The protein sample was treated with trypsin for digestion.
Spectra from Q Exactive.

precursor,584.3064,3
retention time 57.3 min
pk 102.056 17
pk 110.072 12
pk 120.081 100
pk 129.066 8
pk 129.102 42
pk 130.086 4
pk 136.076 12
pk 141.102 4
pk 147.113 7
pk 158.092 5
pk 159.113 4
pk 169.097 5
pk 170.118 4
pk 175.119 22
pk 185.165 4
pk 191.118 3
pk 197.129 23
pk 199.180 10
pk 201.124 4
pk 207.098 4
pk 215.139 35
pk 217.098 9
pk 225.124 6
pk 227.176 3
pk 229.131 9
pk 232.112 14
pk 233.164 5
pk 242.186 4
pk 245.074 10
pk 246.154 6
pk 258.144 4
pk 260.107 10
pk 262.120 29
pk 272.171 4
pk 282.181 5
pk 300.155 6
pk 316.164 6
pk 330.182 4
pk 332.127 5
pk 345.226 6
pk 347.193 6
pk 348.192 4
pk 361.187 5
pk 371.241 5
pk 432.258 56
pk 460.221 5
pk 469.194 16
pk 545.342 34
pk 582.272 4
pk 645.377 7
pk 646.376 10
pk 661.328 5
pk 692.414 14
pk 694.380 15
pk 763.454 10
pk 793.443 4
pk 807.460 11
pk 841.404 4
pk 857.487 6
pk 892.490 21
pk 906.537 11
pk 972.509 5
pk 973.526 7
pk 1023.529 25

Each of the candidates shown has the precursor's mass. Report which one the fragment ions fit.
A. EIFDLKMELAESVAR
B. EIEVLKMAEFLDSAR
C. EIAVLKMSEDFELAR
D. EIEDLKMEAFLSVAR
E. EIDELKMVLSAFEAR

Candidate D.

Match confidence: 0.99
Fragment assignments: 175.119 = y1 | 246.154 = y2 | 345.226 = y3 | 432.258 = y4 | 545.342 = y5 | 692.414 = y6 | 763.454 = y7 | 892.490 = y8 | 1023.529 = y9 | 158.092 = y1-NH3 | 229.131 = y2-NH3 | 225.124 = b2-H2O | 469.194 = b4-H2O | 582.272 = b5-H2O | 841.404 = b7-H2O | 102.056 = a1 | 215.139 = a2 | 201.124 = LS internal | 242.186 = LK internal | 258.144 = SVA internal | 330.182 = FLS-H2O internal | 332.127 = MEA internal | 348.192 = FLS internal | 460.221 = KMEA internal | 120.081 = imm. F